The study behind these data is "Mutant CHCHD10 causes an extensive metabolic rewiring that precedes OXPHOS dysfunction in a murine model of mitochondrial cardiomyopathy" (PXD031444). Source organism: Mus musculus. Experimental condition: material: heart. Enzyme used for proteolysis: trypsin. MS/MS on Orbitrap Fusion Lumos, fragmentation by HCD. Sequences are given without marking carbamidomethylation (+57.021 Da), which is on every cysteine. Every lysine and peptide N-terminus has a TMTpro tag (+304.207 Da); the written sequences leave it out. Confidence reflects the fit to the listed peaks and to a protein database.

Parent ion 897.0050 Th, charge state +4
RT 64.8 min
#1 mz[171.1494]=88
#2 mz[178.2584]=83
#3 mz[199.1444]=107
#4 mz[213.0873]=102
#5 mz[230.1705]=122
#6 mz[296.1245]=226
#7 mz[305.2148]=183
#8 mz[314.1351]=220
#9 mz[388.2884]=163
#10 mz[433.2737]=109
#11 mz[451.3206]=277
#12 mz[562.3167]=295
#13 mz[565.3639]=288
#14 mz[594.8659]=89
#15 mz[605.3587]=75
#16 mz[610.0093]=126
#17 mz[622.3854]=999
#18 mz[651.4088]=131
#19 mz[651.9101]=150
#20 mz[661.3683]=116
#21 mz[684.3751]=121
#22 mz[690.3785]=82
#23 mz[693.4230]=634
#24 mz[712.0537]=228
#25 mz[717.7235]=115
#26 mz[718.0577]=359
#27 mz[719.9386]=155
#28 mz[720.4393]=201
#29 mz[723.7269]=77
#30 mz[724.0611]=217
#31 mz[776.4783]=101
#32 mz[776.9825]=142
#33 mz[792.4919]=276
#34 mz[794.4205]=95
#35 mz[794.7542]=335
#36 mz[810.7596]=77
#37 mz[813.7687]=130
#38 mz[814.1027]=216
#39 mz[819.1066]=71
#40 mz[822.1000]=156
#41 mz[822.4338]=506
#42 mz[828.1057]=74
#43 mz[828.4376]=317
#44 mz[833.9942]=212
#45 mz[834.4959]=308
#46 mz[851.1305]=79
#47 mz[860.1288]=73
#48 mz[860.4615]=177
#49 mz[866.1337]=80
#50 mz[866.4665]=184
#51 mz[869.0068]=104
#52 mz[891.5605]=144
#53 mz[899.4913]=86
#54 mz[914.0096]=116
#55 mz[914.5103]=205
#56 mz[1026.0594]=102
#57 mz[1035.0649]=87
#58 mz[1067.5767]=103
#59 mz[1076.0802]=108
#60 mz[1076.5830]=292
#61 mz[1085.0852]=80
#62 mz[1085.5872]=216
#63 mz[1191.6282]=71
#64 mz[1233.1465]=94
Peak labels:
  451.3206 y1 +K
  565.3639 y2 +N
  622.3854 y3 +G
  693.4230 y4 +A
  792.4919 y5 +V
  891.5605 y6 +V
  433.2737 b1 +Q
  562.3167 b2 +E
  594.8659 b5^2 +PPK
  651.4088 b6^2 +I
  719.9386 b7^2 +H
  776.4783 b8^2 +L
  833.9942 b9^2 +D
  914.0096 b10^2 +C
  1085.0852 b14^2
  723.7269 b14^3
  794.4205 b16^3 +PD
  828.1057 b17^3 +T
  605.3587 y3-17
  1076.0802 b14-18^2
  1076.5830 b14-17^2
  1233.1465 b17-17^2
  171.1494 int VV-28
  199.1444 int VV
  213.0873 int PD
  296.1245 int TPD-18
  314.1351 int TPD
  305.2148 whole tag
  651.9101 b6^2 13C
  720.4393 b7^2 13C
  776.9825 b8^2 13C
  834.4959 b9^2 13C
  914.5103 b10^2 13C
Putative peptide: QEPPKIHLDCPGSTPDTIVVVAGNK (secure)
Chemical formula: C140[13C]21H265N35[15N]6O47S; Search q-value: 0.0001; Organism: Mus musculus; Measured neutral mass: 3583.991 Da; Order taken from the database: P3-K5, P11-T14, P15-D16, I18-V19